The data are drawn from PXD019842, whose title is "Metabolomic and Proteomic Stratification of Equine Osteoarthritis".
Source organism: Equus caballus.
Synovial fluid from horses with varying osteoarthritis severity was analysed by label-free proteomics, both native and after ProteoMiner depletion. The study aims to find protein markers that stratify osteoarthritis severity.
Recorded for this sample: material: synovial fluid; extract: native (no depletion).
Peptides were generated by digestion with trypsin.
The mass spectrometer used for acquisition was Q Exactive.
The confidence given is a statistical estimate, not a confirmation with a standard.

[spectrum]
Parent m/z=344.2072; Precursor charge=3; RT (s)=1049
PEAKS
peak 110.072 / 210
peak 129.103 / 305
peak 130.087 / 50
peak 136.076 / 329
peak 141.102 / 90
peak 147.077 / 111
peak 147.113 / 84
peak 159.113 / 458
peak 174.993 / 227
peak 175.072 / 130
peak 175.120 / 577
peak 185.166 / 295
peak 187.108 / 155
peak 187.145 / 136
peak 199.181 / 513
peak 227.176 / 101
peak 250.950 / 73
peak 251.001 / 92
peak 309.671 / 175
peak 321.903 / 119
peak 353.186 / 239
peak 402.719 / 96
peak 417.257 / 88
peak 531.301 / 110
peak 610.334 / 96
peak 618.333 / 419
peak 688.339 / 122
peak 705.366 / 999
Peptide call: ILVSGGGK[Carbamidomethyl]SR
Posterior probability: 35%
Precursor neutral mass: 1029.600 Da
Ion assignments: y1 at 175.120, y6 at 618.333, y6²⁺ at 309.671, y7 at 705.366, y7²⁺ at 353.186, y8²⁺ at 402.719, b2 at 227.176, y7-NH3 at 688.339, a2 at 199.181, VS-CO internal at 159.113, VS internal at 187.108